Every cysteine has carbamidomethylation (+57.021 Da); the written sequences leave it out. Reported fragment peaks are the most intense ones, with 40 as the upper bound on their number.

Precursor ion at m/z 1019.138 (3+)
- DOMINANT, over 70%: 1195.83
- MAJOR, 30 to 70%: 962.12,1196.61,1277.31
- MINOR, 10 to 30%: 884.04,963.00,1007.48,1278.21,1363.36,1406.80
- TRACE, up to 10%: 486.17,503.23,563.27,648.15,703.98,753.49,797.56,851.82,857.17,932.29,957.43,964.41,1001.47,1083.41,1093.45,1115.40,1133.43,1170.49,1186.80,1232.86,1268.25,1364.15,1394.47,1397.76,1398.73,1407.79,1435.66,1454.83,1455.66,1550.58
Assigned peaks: 503.23 is b5, 563.27 is y4, 648.15 is b6-H2O, 797.56 is y20 3+, 851.82 is y21 3+, 857.17 is y14 2+, 884.04 is y22-H2O 3+, 962.12 is y16 2+, 1083.41 is y8, 1115.40 is b10-H2O, 1133.43 is b10, 1170.49 is y9, 1195.83 is y20 2+, 1268.25 is y21-H2O 2+, 1277.31 is y21 2+, 1363.36 is y23 2+, 1406.80 is y24 2+
Best match: WGSGDYPEIQPIGEDLKSEYEVWDDK (confidence 90%)
Mods: none
Calculated monoisotopic mass: 3054.3771 Da
Backbone bonds with an ion: 9 of 25
Precursor neutral mass: 3054.392 Da

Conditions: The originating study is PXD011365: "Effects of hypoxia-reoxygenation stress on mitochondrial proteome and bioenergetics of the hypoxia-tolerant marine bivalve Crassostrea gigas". Species of origin: Magallana gigas. Experimental condition: material: gill mitochondria; extract: phosphoprotein-enriched mitochondrial proteins. Protease used: trypsin. Expect fragment mass errors of up to 0.5 m/z.